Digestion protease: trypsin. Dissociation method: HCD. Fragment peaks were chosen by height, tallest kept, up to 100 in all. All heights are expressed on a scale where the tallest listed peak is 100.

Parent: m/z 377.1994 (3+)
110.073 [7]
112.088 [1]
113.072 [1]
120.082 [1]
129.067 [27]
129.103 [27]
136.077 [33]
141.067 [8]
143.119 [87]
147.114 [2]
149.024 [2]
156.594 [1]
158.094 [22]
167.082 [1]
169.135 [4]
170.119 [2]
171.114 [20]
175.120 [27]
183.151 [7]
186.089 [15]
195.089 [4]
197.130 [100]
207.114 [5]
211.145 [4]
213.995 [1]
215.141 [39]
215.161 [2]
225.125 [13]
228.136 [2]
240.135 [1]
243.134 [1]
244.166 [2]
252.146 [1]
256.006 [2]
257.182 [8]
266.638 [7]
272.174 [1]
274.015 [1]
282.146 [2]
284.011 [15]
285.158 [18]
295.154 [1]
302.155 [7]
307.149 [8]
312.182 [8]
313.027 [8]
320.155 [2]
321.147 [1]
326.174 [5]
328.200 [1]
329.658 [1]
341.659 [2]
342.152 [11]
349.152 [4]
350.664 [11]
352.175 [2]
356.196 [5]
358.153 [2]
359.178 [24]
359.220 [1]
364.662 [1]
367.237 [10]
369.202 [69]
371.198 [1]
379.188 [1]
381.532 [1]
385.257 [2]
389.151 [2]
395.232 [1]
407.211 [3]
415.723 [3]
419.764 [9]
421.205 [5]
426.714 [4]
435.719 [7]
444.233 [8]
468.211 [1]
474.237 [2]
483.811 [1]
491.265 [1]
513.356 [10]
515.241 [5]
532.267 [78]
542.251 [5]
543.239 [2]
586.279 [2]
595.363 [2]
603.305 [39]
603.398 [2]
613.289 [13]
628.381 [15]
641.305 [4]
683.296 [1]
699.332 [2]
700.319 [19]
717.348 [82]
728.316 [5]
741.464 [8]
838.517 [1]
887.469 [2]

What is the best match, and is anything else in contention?
EIGINAYGHR (prob. 99%)

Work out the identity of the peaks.
110.073 is immonium H, 112.088 is immonium R-NH3, 136.077 is immonium Y, 143.119 is IG-CO internal, 156.594 is y2 2+, 158.094 is y1-NH3, 171.114 is IG internal, 175.120 is y1, 186.089 is NA internal, 195.089 is GH internal, 215.141 is a2, 225.125 is b2-H2O, 228.136 is IN internal, 243.134 is b2, 266.638 is y4 2+, 282.146 is b3-H2O, 285.158 is GIN internal, 295.154 is y2-NH3, 302.155 is y5 2+, 312.182 is y2, 349.152 is NAY internal, 350.664 is y6-NH3 2+, 352.175 is y3-NH3, 356.196 is GINA internal, 358.153 is YGH internal, 359.178 is y6 2+, 369.202 is y3, 371.198 is precursor-H2O 3+, 395.232 is b4-H2O, 407.211 is y7-NH3 2+, 415.723 is y7 2+, 435.719 is y8-NH3 2+, 444.233 is y8 2+, 515.241 is y4-NH3, 532.267 is y4, 586.279 is y5-NH3, 603.305 is y5, 700.319 is y6-NH3, 717.348 is y6

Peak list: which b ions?
b2.

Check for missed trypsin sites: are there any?
No missed sites.

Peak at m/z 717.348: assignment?
You are looking at y6 at m/z 717.348, which corresponds to the last 6 residues (NAYGHR), charge 1+.

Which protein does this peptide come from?
Poly [ADP-ribose] polymerase tankyrase-1 (TNKS, O95271), residues 1067 to 1076 (not unique: other genes encoding it, 1).